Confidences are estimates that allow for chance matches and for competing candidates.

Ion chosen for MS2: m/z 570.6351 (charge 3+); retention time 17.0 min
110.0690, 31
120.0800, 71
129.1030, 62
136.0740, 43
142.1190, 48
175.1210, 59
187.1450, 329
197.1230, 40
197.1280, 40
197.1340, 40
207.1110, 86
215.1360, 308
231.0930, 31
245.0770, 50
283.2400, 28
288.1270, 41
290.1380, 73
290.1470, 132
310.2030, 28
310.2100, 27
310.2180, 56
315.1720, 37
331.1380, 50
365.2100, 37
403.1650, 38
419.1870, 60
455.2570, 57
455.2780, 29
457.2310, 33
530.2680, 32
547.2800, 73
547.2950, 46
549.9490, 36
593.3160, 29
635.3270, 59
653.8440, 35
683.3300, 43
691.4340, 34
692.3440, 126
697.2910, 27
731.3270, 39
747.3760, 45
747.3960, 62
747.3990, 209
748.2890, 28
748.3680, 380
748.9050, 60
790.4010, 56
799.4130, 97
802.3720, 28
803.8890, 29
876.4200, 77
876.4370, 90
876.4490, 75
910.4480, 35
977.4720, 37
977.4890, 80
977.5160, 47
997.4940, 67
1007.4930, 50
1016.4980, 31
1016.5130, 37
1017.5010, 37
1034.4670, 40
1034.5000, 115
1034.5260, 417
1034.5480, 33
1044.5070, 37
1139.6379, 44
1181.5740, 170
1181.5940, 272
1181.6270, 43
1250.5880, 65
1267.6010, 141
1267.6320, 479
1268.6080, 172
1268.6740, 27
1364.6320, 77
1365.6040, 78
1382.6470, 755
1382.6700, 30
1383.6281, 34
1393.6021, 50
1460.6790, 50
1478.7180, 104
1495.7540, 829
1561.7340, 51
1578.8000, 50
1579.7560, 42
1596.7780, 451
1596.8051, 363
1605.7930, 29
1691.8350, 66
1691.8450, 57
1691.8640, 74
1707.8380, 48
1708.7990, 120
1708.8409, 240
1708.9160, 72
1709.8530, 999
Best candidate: ITINSFGTELSKEDR
Reliability: 0.50
Other possibilities: ITLNSFGTELSKEDR [0.50]
Neutral mass: 1708.883 Da
Peak labels for the leading candidate: 120.0800 is imm(F); 175.1210 is y1; 187.1450 is a2; 197.1280 is b2-H2O; 215.1360 is b2; 231.0930 is internal TE; 245.0770 is internal ED; 290.1470 is y2; 310.2100 is b3-H2O; 419.1870 is y3; 547.2800 is y4; 747.3990 is y6; 748.3680 is y13++; 876.4370 is y7; 977.4890 is y8; 1016.4980 is y9-H2O; 1017.5010 is y9-H2O isotope; 1034.5000 is y9; 1181.5740 is y10; 1250.5880 is y11-H2O; 1268.6080 is y11; 1364.6320 is y12-H2O; 1382.6470 is y12; 1383.6281 is y12 isotope; 1478.7180 is y13-NH3; 1579.7560 is y14-NH3; 1596.7780 is y14; 1709.8530 is precursor

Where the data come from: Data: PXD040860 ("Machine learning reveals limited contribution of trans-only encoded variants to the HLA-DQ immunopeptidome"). Origin (species): Homo sapiens. Sample conditions: run type: fraction series; strain: IHW09061; material: HLA-homozygous B lymphoblastoid cells; medium: RPMI with 15% fetal bovine serum and sodium pyruvate; extract: HLA-DQ-bound peptides (SPVL3 antibody affinity eluate); fraction: RP-HPLC fraction 21. Take into account that no protease digestion was applied to these peptides. The mass spectrometer used for acquisition was TripleTOF 5600.